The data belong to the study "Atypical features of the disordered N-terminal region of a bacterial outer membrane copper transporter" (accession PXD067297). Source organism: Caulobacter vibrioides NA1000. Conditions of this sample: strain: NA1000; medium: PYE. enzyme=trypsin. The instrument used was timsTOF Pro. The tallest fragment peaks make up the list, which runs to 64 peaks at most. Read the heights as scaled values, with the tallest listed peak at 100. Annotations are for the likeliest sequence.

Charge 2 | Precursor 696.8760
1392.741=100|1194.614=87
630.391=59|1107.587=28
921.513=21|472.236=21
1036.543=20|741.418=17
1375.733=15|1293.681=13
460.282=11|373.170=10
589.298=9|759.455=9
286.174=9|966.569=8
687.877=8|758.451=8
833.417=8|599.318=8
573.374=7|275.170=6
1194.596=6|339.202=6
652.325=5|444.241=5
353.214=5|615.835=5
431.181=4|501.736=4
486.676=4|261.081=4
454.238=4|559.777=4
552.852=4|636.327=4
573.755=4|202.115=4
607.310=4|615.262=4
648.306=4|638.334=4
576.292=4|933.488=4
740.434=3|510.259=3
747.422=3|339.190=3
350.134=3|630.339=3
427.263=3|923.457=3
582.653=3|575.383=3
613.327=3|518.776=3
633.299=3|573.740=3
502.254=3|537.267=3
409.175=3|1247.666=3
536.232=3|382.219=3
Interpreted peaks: 275.170 -> y3 +AGK, 460.282 -> y4 +K[Carbamidomethyl], 573.374 -> y5 +L, 630.391 -> y6 +G, 758.451 -> y7 +Q, 921.513 -> y8 +Y, 1036.543 -> y9 +D, 518.776 -> y9 2+, 1107.587 -> y10 +A, 1194.614 -> y11 +S, 1293.681 -> y12 +V, 286.174 -> b3 +VVS, 472.236 -> b5 +AD, 741.418 -> y7-NH3, 510.259 -> y9-NH3 2+, 589.298 -> y11-NH3 2+, 638.334 -> y12-H2O 2+, 339.202 -> b4-H2O, 454.238 -> b5-H2O, 687.877 -> precursor-H2O 2+, 1392.741 -> precursor, 350.134 -> ADY internal, 373.170 -> VSAD internal, 427.263 -> GLK[Carbamidomethyl]A internal
Plausible peptides:
#1 VVSADYQGLK[Carbamidomethyl]AGK | 0.90
Modifications: carbamidomethylation on K10 | Formula: C61H101N17O20 | Calculated mass: 1391.7409 Da | Mass error: -2.5 ppm | Share of listed intensity explained: 73% | Backbone bonds with an ion: 10 of 12 | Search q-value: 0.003 | Source protein: aminomethyltransferase (gcvT, A0A0H3CD57) | Protein positions: 79-91 | Organism: Caulobacter vibrioides | Precursor neutral mass: 1391.737 Da